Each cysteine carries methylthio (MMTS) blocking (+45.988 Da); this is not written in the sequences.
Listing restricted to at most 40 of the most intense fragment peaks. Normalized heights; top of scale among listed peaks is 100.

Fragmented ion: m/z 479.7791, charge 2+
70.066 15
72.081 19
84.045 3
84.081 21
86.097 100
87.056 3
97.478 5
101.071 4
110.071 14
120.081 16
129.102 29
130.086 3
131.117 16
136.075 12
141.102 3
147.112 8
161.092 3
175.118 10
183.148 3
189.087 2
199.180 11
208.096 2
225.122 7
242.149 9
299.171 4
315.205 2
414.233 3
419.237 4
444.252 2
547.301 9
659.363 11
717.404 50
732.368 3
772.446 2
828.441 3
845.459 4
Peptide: LQGIQMLR (confidence 99%)
Formula: C41H75N13O11S; Intensity explained: 50%; Bonds covered: 6 of 7; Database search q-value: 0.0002; Protein's organism: Saccharomyces cerevisiae; Order not fixed by the main ion series: M6-L7
Peaks accounted for: 84.045 -> imm(Q-NH3), 86.097 -> imm(L/I), 101.071 -> imm(Q), 175.118 -> y1, 225.122 -> b2-NH3, 242.149 -> b2, 299.171 -> b3, 419.237 -> y3, 547.301 -> y4, 717.404 -> y6, 828.441 -> y7-NH3, 845.459 -> y7

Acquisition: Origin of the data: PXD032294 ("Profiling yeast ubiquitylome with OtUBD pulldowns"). The biological source of the sample is Saccharomyces cerevisiae. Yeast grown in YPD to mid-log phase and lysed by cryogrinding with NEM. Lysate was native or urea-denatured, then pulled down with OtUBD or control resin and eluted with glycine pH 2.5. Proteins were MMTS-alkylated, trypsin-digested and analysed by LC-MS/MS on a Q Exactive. Digestion protease: trypsin. The experiment used Q Exactive as its mass spectrometer.